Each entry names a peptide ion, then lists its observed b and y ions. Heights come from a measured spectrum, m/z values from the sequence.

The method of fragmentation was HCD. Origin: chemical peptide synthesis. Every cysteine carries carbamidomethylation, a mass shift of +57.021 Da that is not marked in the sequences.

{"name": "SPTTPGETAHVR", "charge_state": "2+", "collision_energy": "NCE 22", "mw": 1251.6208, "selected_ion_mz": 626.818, "mass": [175.1190, 185.0921, 286.1397, 387.1874, 433.7276, 482.2834, 484.2402, 534.7753, 583.3016, 670.3043, 769.3951, 866.4479, 967.4955, 1068.5432], "intensity": [20, 40, 40, 310, 170, 20, 90, 120, 100, 20, 40, 999, 70, 80], "ion": ["y1", "b2", "b3", "b4", "y8++", "y4", "b5", "y10++", "y11++", "b7", "y7", "y8", "y9", "y10"]}

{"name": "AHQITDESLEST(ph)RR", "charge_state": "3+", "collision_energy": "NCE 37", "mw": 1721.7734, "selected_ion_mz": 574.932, "mass": [175.1190, 209.1033, 337.1619, 450.2459, 529.2373, 599.2661, 666.3206, 795.3632, 841.3928, 882.3952, 1057.4674], "intensity": [200, 999, 280, 40, 20, 10, 30, 30, 10, 30, 40], "ion": ["y1", "b2", "b3", "b4", "y8++", "y4", "b6", "b7", "y6", "b8", "y8"]}

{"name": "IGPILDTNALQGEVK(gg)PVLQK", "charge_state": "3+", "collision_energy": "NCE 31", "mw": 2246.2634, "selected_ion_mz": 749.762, "mass": [147.1128, 171.1128, 268.1656, 275.1714, 381.2496, 388.2554, 413.7609, 463.2951, 487.3239, 494.3337, 527.8164, 556.3271, 584.3766, 609.3607, 620.3564, 676.8984, 712.4170, 769.4385, 819.9623, 824.4512, 826.5145, 877.4758, 895.4883, 925.5829, 934.0178, 990.5599, 1039.0862, 1054.6255, 1067.5969, 1111.6470, 1136.6310, 1239.7056, 1322.6951, 1352.7897, 1423.8268], "intensity": [120, 80, 300, 130, 240, 150, 90, 90, 40, 80, 30, 80, 999, 40, 60, 70, 180, 90, 130, 50, 440, 360, 190, 250, 549, 90, 70, 100, 130, 599, 30, 210, 20, 70, 20], "ion": ["y1", "b2", "b3", "y2", "b4", "y3", "y6++", "y7++", "y4", "b5", "y8++", "y9++", "y5", "b6", "y10++", "y11++", "y12++", "y13++", "y14++", "b8", "y6", "y15++", "b9", "y7", "y16++", "y17++", "y18++", "y8", "y19++", "y9", "b11", "y10", "b13", "y11", "y12"]}

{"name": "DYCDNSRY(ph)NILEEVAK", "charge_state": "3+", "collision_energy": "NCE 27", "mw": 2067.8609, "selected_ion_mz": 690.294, "mass": [147.1128, 218.1499, 279.0975, 317.2183, 344.6974, 401.2395, 439.1282, 446.2609, 554.1552, 575.3035, 577.6841, 634.7055, 657.8263, 688.3876, 691.2476, 701.3423, 758.3638, 801.4716, 812.3109, 815.8773, 895.8926, 915.5146, 1154.3608, 1268.4038], "intensity": [20, 40, 130, 30, 20, 10, 70, 40, 10, 130, 30, 120, 20, 340, 130, 90, 140, 60, 10, 450, 999, 30, 10, 40], "ion": ["y1", "y2", "b2", "y3", "y6++", "y7++", "b3", "y4", "b4", "y5", "b8++", "b9++", "y10++", "y6", "b10++", "y11++", "y12++", "y7", "b12++", "y13++", "y14++", "y8", "b8", "b9"]}

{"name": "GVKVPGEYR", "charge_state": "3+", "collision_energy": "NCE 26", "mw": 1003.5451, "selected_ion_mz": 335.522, "mass": [157.0972, 169.5948, 175.1190, 241.1603, 269.6710, 285.1921, 311.1532, 338.1823, 360.6874, 384.2605, 415.7240, 424.7349, 467.2249, 524.2463, 538.3348, 621.2991, 720.3675], "intensity": [80, 10, 120, 20, 20, 90, 490, 579, 20, 629, 20, 200, 210, 559, 60, 999, 70], "ion": ["b2", "y2++", "y1", "b5++", "b6++", "b3", "y5++", "y2", "y6++", "b4", "b8++", "y7++", "y3", "y4", "b6", "y5", "y6"]}

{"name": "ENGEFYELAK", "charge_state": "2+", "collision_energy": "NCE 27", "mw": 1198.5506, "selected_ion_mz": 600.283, "mass": [147.1128, 218.1499, 244.0928, 301.1143, 331.2340, 385.7078, 460.2766, 623.3399, 770.4083, 899.4509, 956.4724, 1070.5153], "intensity": [190, 200, 100, 50, 180, 40, 310, 709, 999, 120, 450, 20], "ion": ["y1", "y2", "b2", "b3", "y3", "y6++", "y4", "y5", "y6", "y7", "y8", "y9"]}

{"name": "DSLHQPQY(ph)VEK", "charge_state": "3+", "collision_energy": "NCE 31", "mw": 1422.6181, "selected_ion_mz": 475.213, "mass": [147.1128, 203.0663, 276.1554, 339.6639, 375.2238, 422.1860, 453.2092, 525.2081, 554.7448, 581.2678, 611.2868, 618.2535, 654.8029, 678.3206, 746.3121, 806.3792, 843.3648, 971.4234], "intensity": [360, 300, 260, 20, 240, 509, 120, 30, 589, 320, 460, 989, 220, 110, 110, 80, 999, 60], "ion": ["y1", "b2", "y2", "b6++", "y3", "y6++", "b4", "b8++", "y8++", "b5", "y9++", "y4", "y10++", "b6", "y5", "b7", "y6", "y7"]}

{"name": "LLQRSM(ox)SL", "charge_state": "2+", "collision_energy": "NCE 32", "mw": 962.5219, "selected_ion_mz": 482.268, "mass": [132.1019, 219.1339, 227.1754, 366.1693, 369.1842, 373.2049, 416.7209, 425.7262, 511.3351, 598.3671, 609.3025, 737.3610, 745.4025, 832.4346, 850.4451], "intensity": [80, 140, 170, 10, 20, 20, 10, 40, 50, 60, 160, 999, 100, 110, 400], "ion": ["y1", "y2", "b2", "y3", "y6++", "b6++", "b7++", "y7++", "b4", "b5", "y5", "y6", "b6", "b7", "y7"]}

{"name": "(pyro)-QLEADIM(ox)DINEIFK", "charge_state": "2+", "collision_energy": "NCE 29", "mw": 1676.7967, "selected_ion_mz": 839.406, "mass": [147.1128, 225.1234, 294.1812, 354.1660, 407.2653, 425.2031, 513.2523, 536.3079, 540.2300, 569.7943, 627.3077, 650.3508, 653.3141, 662.8263, 727.3476, 763.4349, 800.3495, 878.4618, 915.3764, 1025.4972, 1138.5813, 1253.6083, 1271.5460, 1324.6454], "intensity": [200, 310, 589, 799, 180, 320, 90, 130, 929, 160, 40, 490, 260, 80, 30, 200, 90, 599, 50, 999, 350, 400, 100, 90], "ion": ["y1", "b2", "y2", "b3", "y3", "b4", "y8++", "y4", "b5", "y9++", "y10++", "y5", "b6", "y11++", "y12++", "y6", "b7", "y7", "b8", "y8", "y9", "y10", "b11", "y11"]}

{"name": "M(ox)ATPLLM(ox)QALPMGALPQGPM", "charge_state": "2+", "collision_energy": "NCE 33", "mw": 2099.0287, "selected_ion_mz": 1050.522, "mass": [219.0798, 247.1111, 304.1326, 320.1275, 417.1802, 432.1911, 529.2439, 642.3279, 643.3484, 770.3865, 790.3838, 918.4423, 989.4794, 998.4798, 1102.5635, 1111.5638, 1458.7153, 1571.7994], "intensity": [70, 250, 210, 80, 10, 40, 999, 90, 60, 10, 30, 20, 110, 210, 130, 10, 20, 20], "ion": ["b2", "y2", "y3", "b3", "b4", "y4", "y5", "y6", "b6", "y8", "b7", "b8", "b9", "y10", "b10", "y11", "b14", "b15"]}

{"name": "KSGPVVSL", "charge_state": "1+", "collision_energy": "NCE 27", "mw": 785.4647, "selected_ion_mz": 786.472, "mass": [216.1343, 273.1557, 318.2024, 370.2085, 469.2769, 514.3235, 568.3453, 571.3450, 655.3774, 658.3770], "intensity": [20, 20, 50, 10, 290, 160, 999, 180, 310, 120], "ion": ["b2", "b3", "y3", "b4", "b5", "y5", "b6", "y6", "b7", "y7"]}

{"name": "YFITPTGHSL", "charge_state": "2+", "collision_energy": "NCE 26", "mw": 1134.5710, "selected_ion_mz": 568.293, "mass": [132.1019, 219.1339, 306.1610, 311.1390, 356.1928, 356.6848, 413.2143, 424.2231, 486.7611, 514.2620, 525.2708, 611.3148, 712.3624, 825.4465, 972.5149], "intensity": [20, 20, 110, 949, 50, 30, 60, 170, 20, 40, 150, 999, 779, 719, 90], "ion": ["y1", "y2", "y6++", "b2", "y3", "y7++", "y4", "b3", "y9++", "y5", "b4", "y6", "y7", "y8", "y9"]}

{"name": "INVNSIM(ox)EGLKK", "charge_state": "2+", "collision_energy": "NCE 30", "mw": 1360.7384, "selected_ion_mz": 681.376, "mass": [147.1128, 228.1343, 275.2078, 327.2027, 441.2456, 445.3133, 518.2788, 567.8130, 574.3559, 624.8345, 641.3617, 721.3913, 834.4753, 921.5074, 1035.5503, 1134.6188, 1248.6616], "intensity": [161, 999, 91, 141, 30, 81, 91, 303, 61, 323, 61, 111, 121, 282, 494, 293, 30], "ion": ["y1", "b2", "y2", "b3", "b4", "y4", "y9++", "y10++", "y5", "y11++", "b6", "y6", "y7", "y8", "y9", "y10", "y11"]}